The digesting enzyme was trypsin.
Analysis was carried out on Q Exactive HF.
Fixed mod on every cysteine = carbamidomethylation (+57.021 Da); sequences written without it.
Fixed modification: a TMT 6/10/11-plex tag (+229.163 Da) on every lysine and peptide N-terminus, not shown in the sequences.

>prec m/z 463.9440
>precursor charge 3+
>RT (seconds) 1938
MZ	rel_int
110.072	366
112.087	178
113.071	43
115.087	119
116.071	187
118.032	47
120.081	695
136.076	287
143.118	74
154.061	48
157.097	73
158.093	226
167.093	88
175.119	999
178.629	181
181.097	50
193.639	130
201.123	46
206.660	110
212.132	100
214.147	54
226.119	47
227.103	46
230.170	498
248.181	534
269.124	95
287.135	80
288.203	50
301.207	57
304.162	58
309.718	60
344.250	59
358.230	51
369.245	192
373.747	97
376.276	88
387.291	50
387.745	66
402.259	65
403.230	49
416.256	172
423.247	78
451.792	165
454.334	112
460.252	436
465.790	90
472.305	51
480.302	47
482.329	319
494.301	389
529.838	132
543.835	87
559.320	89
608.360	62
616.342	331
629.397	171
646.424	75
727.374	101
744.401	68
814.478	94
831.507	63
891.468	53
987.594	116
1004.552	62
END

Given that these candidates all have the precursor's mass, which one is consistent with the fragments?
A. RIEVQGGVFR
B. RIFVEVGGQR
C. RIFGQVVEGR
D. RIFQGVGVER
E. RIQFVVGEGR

The answer is D. Per candidate, the matched b and y ions number 5 for A, 7 for B, 13 for C, 19 for D and 8 for E.

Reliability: very high
Peak annotations:
- 175.119: y(1)+
- 304.162: y(2)+
- 403.230: y(3)+
- 460.252: y(4)+
- 559.320: y(5)+
- 616.342: y(6)+
- 744.401: y(7)+
- 891.468: y(8)+
- 1004.552: y(9)+
- 193.639: b(1)++
- 646.424: b(3)+
- 387.745: b(4)++
- 831.507: b(5)+
- 416.256: b(5)++
- 465.790: b(6)++
- 987.594: b(7)+
- 494.301: b(7)++
- 543.835: b(8)++
- 608.360: b(9)++
- 158.093: y(1)-NH3+
- 287.135: y(2)-NH3+
- 727.374: y(7)-NH3+
- 482.329: b(2)-NH3+
- 629.397: b(3)-NH3+
- 814.478: b(5)-NH3+
- 157.097: GV internal
- 112.087: immonium R-NH3
- 120.081: immonium F
- 230.170: whole tag